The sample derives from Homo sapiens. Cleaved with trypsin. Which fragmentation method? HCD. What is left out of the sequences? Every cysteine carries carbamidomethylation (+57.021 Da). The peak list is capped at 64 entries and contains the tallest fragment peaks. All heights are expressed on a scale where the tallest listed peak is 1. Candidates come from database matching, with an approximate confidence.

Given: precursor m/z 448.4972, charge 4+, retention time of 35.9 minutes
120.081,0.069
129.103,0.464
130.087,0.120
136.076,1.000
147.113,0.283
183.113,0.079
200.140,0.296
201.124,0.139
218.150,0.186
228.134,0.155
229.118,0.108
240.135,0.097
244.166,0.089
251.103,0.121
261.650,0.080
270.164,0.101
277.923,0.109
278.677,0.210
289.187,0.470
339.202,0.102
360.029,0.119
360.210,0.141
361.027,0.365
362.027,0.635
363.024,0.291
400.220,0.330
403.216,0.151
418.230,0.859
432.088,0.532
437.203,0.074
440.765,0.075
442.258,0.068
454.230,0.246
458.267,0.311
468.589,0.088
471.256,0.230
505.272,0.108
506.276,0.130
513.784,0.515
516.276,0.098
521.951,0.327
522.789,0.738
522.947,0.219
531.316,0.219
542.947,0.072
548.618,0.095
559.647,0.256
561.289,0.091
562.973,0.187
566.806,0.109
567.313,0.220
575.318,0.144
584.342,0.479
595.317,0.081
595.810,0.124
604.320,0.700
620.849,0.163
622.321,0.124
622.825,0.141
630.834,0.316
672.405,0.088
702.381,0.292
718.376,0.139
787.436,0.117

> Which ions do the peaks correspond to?
147.113 is y1 +K, 218.150 is y2 +A, 289.187 is y3 +A, 418.230 is y4 +E, 531.316 is y5 +L, 787.436 is y7 +QQ, 458.267 is y8 2+ +K, 522.789 is y9 2+ +E, 604.320 is y10 2+ +Y, 403.216 is y10 3+, 718.376 is y12 2+ +DI, 521.951 is y13 3+ +K, 559.647 is y14 3+ +L, 228.134 is b2 +NL, 471.256 is b4 +KD, 584.342 is b5 +I, 566.806 is b9 2+, 630.834 is b10 2+ +Q, 129.103 is y1-H2O, 130.087 is y1-NH3, 201.124 is y2-NH3, 400.220 is y4-H2O, 513.784 is y9-H2O 2+, 595.317 is y10-H2O 2+, 595.810 is y10-NH3 2+, 339.202 is b3-NH3, 454.230 is b4-NH3, 567.313 is b5-NH3, 622.321 is b10-NH3 2+, 200.140 is a2, 229.118 is int(DI), 136.076 is Y immonium, 622.825 is b10-NH3 2+ isotope

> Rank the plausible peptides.
NLKDIYEKQQLEAAK
Conf.: 99%

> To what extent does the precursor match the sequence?
Calculation gives m/z 448.4966, hence an error of +1.3 ppm.

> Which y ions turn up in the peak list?
y1, y2, y3, y4, y5, y7, y8, y9, y10, y12, y13 and y14.

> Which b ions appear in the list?
b2, b4, b5, b9 and b10.

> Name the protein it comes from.
Ankyrin repeat and MYND domain-containing protein 2 (ANKMY2, Q8IV38), residues 359 to 373.